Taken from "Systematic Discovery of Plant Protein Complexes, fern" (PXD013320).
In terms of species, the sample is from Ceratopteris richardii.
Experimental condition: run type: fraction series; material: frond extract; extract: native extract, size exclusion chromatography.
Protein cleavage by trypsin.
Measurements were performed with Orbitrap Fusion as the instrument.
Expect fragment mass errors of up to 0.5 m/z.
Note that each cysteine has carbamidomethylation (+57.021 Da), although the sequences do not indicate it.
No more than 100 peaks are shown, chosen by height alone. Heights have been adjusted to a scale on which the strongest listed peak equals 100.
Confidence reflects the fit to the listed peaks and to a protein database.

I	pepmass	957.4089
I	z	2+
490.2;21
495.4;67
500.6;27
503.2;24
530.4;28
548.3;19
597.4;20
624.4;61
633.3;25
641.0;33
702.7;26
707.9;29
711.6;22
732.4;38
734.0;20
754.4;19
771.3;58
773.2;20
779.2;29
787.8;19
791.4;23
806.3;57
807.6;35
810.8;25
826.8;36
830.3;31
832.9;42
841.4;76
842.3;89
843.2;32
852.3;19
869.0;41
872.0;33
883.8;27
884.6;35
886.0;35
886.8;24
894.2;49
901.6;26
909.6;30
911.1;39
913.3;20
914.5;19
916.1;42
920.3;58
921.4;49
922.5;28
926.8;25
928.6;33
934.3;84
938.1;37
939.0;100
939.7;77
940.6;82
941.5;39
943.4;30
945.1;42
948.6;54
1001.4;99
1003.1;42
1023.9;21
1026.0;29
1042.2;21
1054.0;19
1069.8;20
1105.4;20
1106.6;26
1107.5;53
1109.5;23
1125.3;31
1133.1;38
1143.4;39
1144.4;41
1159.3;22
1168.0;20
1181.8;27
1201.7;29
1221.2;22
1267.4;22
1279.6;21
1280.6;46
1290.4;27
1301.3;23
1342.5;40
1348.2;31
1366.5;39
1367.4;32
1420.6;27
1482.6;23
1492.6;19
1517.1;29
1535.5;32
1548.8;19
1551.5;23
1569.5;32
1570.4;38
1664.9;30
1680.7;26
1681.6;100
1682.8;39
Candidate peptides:
  TMISDSDYTEFENFSK (high)
Calculated monoisotopic mass: 1912.8037 Da
Mass error: -0.2 ppm
Explained intensity: 21%
Backbone bonds with an ion: 8 of 15
Interpreted peaks: [(495.4, "y4+"), (624.4, "y5+"), (771.3, "y6+"), (1001.4, "y8+"), (1279.6, "y10+"), (1366.5, "y11+"), (1681.6, "y14+"), (841.4, "y14++"), (548.3, "b5+"), (913.3, "b8+"), (1143.4, "b10+"), (1290.4, "b11+"), (1680.7, "b14+"), (1551.5, "y13-NH3+"), (948.6, "precursor-H2O++"), (1367.4, "y11+ M+1")]